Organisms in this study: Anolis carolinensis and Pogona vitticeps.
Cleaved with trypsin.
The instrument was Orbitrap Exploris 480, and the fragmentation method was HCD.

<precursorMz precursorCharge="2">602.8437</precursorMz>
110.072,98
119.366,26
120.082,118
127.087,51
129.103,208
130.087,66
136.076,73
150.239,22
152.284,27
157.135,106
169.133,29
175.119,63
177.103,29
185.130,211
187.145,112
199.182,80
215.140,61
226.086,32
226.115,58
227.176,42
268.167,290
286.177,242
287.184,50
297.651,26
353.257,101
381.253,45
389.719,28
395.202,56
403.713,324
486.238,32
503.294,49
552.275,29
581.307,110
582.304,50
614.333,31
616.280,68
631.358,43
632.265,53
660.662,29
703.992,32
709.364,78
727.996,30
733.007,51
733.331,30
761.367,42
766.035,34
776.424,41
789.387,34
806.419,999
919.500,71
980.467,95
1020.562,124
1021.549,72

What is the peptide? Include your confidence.
LATLPQAFSTR, 99%

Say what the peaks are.
120.082 = imm(F); 157.135 = a2; 175.119 = y1; 185.130 = b2; 187.145 = int TL-CO; 215.140 = int TL; 268.167 = b3-H2O; 286.177 = b3; 381.253 = b4-H2O; 395.202 = y7-NH3^2+; 403.713 = y7^2+; 581.307 = y5; 709.364 = y6; 789.387 = y7-NH3; 806.419 = y7; 919.500 = y8; 1020.562 = y9

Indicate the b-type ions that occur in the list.
b2 and b3.

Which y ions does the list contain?
y1, y5, y6, y7, y8 and y9.

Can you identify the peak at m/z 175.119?
The m/z 175.119 peak is y1, meaning the last residue (R), charge 1+.